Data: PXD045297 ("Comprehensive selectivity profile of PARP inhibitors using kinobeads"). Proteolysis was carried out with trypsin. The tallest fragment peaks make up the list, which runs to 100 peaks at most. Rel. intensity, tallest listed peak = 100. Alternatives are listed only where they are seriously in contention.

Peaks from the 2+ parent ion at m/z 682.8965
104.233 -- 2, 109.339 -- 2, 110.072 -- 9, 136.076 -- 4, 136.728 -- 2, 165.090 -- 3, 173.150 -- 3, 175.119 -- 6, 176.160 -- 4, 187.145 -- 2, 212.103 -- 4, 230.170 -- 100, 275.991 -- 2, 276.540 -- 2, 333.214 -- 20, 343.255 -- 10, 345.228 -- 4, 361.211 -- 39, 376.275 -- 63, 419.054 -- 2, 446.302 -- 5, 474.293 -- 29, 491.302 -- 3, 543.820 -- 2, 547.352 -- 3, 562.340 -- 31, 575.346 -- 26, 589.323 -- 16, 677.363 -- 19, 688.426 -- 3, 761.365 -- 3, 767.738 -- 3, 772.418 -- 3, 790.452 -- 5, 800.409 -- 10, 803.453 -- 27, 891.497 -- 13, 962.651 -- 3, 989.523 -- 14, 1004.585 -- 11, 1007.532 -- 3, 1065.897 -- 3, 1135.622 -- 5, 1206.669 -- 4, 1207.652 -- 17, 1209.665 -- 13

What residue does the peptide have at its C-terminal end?
That is lysine (K).

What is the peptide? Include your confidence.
{"[+229.1629]-MLTIDADK[+229.1629]": 0.99}

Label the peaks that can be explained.
376.275: y1; 491.302: y2; 562.340: y3; 677.363: y4; 790.452: y5; 891.497: y6; 1004.585: y7; 361.211: b1; 474.293: b2; 575.346: b3; 688.426: b4; 803.453: b5; 989.523: b7; 333.214: a1; 446.302: a2; 547.352: a3; 230.170: tag ion

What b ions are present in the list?
b1, b2, b3, b4, b5 and b7.

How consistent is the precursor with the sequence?
The calculated m/z comes out at 682.8966, for an error of -0.2 ppm.